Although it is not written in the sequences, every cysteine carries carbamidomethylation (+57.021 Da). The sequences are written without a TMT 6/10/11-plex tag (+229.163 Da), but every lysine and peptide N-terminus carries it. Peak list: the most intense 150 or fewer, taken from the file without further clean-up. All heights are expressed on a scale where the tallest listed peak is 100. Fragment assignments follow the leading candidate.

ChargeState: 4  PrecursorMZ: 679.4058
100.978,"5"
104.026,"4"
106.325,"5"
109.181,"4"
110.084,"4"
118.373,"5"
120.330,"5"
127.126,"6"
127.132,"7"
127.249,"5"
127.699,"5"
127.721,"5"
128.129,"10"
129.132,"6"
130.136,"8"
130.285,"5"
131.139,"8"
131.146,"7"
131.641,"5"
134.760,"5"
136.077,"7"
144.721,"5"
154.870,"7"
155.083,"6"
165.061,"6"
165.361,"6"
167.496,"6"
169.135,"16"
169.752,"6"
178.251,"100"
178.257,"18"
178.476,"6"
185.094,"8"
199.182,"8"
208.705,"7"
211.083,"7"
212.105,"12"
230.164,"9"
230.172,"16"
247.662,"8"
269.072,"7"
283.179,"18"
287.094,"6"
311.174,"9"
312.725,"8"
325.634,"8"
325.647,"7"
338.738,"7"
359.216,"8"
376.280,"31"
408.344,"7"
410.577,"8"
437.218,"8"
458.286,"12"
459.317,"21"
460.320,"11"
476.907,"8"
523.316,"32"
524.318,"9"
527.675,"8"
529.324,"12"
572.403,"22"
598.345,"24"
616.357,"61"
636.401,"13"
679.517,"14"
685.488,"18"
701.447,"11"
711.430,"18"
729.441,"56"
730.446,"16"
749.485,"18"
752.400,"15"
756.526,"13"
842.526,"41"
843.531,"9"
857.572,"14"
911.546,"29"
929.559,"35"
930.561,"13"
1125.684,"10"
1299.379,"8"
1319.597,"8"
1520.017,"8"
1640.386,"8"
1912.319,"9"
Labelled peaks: 376.280 [y1]; 523.316 [y2]; 636.401 [y3]; 749.485 [y4]; 359.216 [b1]; 458.286 [b2]; 529.324 [b3]; 616.357 [b4]; 729.441 [b5]; 842.526 [b6]; 929.559 [b7]; 1125.684 [b9]; 459.317 [y2-CH4SO]; 572.403 [y3-CH4SO]; 685.488 [y4-CH4SO]; 756.526 [y5-CH4SO]; 857.572 [y6-CH4SO]; 598.345 [b4-H2O]; 711.430 [b5-H2O]; 911.546 [b7-H2O]; 701.447 [a5]; 155.083 [PG internal]; 185.094 [SP internal]; 212.105 [PGG internal]; 311.174 [VPGG internal]; 230.172 [whole tag]; 127.126 [reporter ion]; 127.132 [reporter ion]; 128.129 [reporter ion]; 129.132 [reporter ion]; 130.136 [reporter ion]; 131.139 [reporter ion]; 131.146 [reporter ion]; 460.320 [y2-CH4SO isotope]; 524.318 [y2 isotope]; 730.446 [b5 isotope]; 843.531 [b6 isotope]; 930.561 [b7 isotope]
Leading candidate: EVASLISPVPGGVGSLTTALIM[Oxidation]K
Match confidence: 99%
Chemical formula: C116[13C]8H214N26[15N]2O36S | Precursor error: +8.7 ppm | Matched intensity: 59% | Bond coverage: 12 of 22 | Precursor neutral mass: 2713.594 Da

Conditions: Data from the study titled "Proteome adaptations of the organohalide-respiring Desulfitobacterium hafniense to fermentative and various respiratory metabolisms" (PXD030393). Source organism: Desulfitobacterium hafniense DCB-2. Recorded for this sample: strain: DCB-2; material: cells; extract: OFF-Gel peptide fraction; fraction: 05. enzyme=trypsin. Instrument = Orbitrap Fusion Lumos; fragmentation = HCD.